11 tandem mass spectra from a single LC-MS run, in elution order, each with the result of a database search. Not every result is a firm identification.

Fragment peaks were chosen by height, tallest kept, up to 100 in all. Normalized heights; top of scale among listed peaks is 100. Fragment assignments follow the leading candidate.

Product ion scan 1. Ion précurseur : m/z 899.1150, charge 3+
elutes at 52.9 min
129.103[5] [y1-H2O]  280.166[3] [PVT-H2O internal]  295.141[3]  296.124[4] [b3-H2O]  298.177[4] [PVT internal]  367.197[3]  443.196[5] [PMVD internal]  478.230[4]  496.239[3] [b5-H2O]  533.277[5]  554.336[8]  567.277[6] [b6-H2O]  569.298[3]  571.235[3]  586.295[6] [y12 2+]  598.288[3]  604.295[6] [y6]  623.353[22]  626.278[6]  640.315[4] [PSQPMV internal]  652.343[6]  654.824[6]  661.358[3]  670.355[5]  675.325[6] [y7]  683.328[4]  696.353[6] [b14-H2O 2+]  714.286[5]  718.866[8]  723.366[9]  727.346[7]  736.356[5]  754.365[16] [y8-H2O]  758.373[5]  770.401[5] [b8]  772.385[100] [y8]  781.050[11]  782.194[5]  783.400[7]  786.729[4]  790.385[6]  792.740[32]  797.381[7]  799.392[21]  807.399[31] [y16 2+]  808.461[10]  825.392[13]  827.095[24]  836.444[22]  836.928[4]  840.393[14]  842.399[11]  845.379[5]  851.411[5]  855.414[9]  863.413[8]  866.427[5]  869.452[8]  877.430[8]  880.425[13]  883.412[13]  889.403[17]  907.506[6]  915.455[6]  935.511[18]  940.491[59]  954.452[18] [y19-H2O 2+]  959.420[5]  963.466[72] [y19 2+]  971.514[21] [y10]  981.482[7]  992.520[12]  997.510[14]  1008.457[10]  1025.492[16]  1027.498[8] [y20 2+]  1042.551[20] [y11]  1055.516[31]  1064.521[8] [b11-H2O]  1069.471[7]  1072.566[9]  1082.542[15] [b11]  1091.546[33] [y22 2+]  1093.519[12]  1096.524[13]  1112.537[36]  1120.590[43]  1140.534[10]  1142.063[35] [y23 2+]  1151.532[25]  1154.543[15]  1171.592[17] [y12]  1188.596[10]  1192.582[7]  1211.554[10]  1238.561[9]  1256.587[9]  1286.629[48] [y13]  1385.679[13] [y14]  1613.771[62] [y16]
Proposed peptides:
- ESPVTAGKPSQPMVDEAAKPAAEDAAK, probability 99%
Molecular formula: C114H187N31O42S
Error: +2.3 ppm
Matched intensity: 42%
Organism: Toxoplasma gondii

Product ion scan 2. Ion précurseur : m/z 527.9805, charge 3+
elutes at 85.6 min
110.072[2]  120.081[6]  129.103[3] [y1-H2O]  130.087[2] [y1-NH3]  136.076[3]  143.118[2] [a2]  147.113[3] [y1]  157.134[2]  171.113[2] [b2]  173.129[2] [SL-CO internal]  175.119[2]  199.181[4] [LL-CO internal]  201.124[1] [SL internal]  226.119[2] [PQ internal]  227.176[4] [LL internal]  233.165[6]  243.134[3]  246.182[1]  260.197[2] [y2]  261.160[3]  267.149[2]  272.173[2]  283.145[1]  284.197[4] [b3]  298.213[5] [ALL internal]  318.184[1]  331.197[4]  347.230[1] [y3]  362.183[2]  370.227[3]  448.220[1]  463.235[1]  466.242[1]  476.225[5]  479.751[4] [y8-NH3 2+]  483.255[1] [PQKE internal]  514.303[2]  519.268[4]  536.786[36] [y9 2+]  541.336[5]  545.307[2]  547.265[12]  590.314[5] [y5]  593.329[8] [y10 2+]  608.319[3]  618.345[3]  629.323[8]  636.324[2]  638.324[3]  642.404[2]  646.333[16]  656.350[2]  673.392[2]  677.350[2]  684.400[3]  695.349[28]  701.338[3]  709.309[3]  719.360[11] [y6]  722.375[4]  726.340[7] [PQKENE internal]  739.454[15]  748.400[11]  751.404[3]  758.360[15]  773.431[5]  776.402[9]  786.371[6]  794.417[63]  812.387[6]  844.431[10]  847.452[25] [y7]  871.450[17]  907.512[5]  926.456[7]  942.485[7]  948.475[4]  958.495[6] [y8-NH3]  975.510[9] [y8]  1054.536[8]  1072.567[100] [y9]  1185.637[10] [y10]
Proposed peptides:
- VALLLPQKENESLK, probability 99%
Molecular formula: C71H124N18O22
Error: +3.7 ppm
Matched intensity: 43%
Organism: Toxoplasma gondii

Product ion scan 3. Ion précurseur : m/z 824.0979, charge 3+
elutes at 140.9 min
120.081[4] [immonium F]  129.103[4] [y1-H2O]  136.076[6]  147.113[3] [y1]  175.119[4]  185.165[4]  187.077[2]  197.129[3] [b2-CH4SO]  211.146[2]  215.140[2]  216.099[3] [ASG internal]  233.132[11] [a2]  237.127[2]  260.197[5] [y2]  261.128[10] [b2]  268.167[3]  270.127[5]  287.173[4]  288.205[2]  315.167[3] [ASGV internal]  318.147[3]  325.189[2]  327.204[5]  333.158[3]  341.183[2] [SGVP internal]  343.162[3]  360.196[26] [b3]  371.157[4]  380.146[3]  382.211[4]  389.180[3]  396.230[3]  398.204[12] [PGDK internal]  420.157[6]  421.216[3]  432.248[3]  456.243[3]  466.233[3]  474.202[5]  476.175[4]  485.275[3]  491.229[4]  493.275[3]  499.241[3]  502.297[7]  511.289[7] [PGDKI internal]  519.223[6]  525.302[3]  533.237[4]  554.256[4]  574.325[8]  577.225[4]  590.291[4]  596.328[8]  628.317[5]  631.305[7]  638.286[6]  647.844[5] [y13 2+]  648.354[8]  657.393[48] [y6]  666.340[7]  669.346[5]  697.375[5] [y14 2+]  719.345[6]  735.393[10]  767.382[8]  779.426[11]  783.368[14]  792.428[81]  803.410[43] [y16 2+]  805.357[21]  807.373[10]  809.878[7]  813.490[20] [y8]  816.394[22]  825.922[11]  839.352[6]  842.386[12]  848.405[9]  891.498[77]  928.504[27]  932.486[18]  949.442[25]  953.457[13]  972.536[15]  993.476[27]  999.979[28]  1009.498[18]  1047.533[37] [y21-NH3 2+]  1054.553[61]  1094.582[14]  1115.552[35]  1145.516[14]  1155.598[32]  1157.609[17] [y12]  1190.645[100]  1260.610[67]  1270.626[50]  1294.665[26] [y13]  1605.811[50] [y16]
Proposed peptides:
- M[Oxidation]LVLGSTFPDVHADASGVPGDKIK, probability 90%
Molecular formula: C109H176N28O35S
Error: +5.9 ppm
Matched intensity: 25%
Further peaks fit a co-eluting peptide: VINEPTAAALAYGLDK (2+), giving b3 327.204, y4 432.248, b4 456.243, y7 779.426, y12 1190.645

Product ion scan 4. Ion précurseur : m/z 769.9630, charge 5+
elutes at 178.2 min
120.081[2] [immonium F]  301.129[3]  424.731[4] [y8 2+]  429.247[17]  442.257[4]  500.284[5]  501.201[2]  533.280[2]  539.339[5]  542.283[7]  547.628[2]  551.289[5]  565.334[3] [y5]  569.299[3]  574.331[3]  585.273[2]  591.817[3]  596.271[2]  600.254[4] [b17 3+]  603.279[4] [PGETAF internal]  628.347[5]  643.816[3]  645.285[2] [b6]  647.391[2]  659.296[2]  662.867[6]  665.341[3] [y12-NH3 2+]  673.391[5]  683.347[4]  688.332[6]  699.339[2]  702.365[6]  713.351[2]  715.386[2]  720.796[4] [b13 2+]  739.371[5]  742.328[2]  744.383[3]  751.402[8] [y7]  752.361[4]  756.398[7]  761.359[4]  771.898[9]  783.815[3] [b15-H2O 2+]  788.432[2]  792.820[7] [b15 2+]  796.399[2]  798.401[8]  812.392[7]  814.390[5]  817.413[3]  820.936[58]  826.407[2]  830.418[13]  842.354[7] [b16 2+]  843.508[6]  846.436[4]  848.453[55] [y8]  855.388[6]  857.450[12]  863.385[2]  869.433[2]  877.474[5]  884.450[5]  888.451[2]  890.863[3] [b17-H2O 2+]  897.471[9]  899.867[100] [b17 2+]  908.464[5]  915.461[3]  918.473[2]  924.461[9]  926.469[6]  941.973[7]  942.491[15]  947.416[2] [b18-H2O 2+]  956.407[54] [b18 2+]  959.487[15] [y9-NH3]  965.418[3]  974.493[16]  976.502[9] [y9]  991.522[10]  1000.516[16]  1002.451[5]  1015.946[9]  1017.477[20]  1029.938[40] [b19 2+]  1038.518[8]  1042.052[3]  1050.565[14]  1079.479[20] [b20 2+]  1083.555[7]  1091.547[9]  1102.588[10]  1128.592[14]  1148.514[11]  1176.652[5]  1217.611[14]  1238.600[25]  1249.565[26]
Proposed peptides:
- AMYAAHGHYHEGDSGVDLFVVQDQEIQPGETAFVK, probability 90%
Molecular formula: C171H249N45O55S
Error: -0.1 ppm
Matched intensity: 38%
Organism: Toxoplasma gondii

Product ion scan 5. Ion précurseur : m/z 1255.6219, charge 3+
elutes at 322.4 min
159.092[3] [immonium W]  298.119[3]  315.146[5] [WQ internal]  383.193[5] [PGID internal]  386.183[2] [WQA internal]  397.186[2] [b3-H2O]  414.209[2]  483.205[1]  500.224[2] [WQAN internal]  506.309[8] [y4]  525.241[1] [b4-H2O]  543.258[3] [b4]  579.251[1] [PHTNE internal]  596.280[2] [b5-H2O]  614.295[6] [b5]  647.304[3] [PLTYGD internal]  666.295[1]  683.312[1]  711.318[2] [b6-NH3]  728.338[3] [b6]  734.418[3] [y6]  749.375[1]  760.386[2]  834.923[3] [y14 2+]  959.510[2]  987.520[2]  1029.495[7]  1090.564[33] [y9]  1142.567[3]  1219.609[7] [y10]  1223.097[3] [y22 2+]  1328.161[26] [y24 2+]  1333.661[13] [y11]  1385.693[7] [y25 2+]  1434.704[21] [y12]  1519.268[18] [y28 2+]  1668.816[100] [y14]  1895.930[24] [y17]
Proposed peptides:
- EVWQANPGIDPLTYGDIGGLPHTNEPC[Carbamidomethyl]VLDFLAR, probability 90%
Molecular formula: C169H254N44O52S
Error: +3.6 ppm
Matched intensity: 92%
Organism: Toxoplasma gondii

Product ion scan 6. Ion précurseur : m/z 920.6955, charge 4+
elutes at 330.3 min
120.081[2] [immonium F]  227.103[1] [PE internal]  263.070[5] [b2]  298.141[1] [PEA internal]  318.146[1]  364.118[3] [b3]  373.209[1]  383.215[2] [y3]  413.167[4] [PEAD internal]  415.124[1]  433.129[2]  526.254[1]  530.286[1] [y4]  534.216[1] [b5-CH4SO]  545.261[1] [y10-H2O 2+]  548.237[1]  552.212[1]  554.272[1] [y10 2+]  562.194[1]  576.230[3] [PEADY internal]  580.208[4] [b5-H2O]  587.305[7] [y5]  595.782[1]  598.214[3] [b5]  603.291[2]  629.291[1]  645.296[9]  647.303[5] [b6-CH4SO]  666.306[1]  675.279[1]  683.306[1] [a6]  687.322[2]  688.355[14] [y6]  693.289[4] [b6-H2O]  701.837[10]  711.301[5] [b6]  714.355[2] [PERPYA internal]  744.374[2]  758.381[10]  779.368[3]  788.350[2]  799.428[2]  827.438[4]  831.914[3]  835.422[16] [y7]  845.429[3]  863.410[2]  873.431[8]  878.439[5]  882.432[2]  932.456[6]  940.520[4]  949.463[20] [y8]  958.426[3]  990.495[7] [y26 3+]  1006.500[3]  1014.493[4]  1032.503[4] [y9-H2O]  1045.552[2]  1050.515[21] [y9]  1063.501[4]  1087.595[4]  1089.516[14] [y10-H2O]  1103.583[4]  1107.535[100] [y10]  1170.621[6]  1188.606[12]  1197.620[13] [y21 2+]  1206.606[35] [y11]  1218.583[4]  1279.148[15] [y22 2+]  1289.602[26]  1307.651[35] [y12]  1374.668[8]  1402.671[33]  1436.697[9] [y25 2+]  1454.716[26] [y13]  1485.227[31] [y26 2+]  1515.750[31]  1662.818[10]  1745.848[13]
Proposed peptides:
- M[Oxidation]DTSFLPEADYPERPYAILFTVGTNFTGFHAR, probability 99%
Molecular formula: C169H243N41O50S
Error: +2.1 ppm
Matched intensity: 62%

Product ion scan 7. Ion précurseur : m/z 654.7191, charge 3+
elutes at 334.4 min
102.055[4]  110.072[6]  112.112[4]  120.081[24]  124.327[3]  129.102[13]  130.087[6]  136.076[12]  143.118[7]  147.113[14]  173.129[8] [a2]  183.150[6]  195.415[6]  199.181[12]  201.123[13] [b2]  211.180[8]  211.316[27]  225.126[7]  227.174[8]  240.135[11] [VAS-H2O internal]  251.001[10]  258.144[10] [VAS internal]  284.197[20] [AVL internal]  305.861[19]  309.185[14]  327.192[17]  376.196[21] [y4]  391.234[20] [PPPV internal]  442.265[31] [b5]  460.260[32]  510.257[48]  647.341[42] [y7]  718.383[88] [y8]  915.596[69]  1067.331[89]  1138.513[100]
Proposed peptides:
- LSAAVLPPPVSLVASALGSGR, probability 90%
Molecular formula: C88H152N24O26
Error: +2.3 ppm
Matched intensity: 32%
Organism: Toxoplasma gondii

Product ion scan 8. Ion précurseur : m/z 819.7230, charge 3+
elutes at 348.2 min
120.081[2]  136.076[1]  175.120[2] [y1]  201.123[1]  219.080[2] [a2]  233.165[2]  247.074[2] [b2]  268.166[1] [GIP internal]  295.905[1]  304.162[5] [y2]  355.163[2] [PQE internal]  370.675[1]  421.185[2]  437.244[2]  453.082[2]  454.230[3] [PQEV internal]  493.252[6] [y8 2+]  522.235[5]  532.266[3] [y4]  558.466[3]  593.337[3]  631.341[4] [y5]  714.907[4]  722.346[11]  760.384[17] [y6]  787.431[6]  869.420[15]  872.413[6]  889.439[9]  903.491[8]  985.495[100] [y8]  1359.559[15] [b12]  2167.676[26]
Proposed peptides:
- DMIEM[Oxidation]IVHGMEGIPQEVIDER, probability 50%
- DMIEMIVHGM[Oxidation]EGIPQEVIDER, probability 40%
Positional isomers that this scan does not fully resolve.
Organism: Toxoplasma gondii
Further peaks fit a co-eluting peptide: FIPPEIGVLQSLQYFSITC[Carbamidomethyl]NK (3+), giving y3 421.185, y4 522.235, y6 722.346, y7 869.420

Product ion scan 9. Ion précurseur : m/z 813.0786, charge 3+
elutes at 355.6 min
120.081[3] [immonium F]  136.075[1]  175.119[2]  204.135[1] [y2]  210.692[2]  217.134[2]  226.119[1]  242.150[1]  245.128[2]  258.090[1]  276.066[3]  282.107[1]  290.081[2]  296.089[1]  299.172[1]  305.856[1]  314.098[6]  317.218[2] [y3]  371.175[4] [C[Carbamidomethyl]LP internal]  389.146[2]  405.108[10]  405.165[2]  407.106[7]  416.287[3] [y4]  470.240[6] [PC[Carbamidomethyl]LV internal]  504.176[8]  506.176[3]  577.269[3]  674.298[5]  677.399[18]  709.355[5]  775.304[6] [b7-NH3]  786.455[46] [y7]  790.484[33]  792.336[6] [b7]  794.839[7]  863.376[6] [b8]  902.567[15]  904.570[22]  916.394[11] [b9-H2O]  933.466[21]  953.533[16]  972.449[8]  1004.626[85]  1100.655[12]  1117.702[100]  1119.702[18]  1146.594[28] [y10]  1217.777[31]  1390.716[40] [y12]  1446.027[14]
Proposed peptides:
- QVNDFMGAALPFSC[Carbamidomethyl]LPC[Carbamidomethyl]LVLGK, probability 90%
Molecular formula: C109H173N27O30S3
Error: +5.6 ppm
Matched intensity: 25%
Organism: Toxoplasma gondii

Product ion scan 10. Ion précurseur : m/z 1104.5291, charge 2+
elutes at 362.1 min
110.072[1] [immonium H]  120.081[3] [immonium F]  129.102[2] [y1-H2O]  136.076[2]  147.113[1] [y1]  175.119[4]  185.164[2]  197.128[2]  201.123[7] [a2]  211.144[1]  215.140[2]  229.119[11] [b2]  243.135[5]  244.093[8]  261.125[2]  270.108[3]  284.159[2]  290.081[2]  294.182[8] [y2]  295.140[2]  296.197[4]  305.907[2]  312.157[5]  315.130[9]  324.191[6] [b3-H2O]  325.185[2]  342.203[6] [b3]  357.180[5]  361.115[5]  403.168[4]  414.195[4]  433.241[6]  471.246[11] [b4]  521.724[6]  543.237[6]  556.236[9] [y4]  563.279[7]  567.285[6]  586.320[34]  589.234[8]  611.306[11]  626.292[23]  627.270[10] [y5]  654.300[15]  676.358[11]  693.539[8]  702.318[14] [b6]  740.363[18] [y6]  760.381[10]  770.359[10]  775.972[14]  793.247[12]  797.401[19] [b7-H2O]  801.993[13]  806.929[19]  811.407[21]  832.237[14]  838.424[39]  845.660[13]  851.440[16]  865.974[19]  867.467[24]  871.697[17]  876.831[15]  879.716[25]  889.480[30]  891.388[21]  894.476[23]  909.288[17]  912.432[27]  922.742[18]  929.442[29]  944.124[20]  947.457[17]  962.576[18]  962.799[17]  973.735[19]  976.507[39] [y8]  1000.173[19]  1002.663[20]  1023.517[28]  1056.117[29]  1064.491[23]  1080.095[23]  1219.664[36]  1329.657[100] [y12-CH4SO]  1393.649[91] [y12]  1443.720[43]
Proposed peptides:
- EVIEC[Carbamidomethyl]AISAMQHVLAM[Oxidation]DFK, probability 99%
Molecular formula: C95H154N24O30S3
Error: +0.5 ppm
Matched intensity: 27%
Organism: Toxoplasma gondii

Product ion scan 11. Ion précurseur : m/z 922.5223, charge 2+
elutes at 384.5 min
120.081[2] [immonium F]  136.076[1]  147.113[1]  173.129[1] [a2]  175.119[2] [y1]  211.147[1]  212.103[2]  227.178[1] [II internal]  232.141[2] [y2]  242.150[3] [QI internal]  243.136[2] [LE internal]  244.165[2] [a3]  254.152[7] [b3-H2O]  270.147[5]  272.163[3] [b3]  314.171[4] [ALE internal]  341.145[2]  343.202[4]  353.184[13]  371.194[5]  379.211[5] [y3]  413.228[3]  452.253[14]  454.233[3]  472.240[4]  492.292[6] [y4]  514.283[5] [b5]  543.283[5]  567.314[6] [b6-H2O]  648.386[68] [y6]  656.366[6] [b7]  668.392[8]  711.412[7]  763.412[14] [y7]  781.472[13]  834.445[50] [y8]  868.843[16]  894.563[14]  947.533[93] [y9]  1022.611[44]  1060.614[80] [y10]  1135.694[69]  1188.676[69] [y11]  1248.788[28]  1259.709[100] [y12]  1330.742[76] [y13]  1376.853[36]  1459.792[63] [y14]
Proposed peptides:
- ISALEAAQIIADGVLFGR, probability 99%
Molecular formula: C83H138N22O25
Error: +5.3 ppm
Matched intensity: 69%
Organism: Toxoplasma gondii

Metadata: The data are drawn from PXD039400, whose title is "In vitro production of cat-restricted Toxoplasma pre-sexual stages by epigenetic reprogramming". Species listed for the study: Homo sapiens and Toxoplasma gondii RH. The study tests whether the transcription factors AP2XII-1 and AP2XI-2 repress merozoite genes in Toxoplasma tachyzoites. Human fibroblasts were infected with an RH strain in which both factors carry auxin-inducible degrons. The cells were treated with indole-3-acetic acid for 24, 32 or 48 h or mock-treated, and whole-proteome changes were measured in three biological replicates per condition. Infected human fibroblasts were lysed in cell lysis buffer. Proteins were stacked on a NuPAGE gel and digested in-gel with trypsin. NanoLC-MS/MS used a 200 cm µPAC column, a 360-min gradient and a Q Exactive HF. Protease used: trypsin. For these measurements the instrument was Q Exactive HF.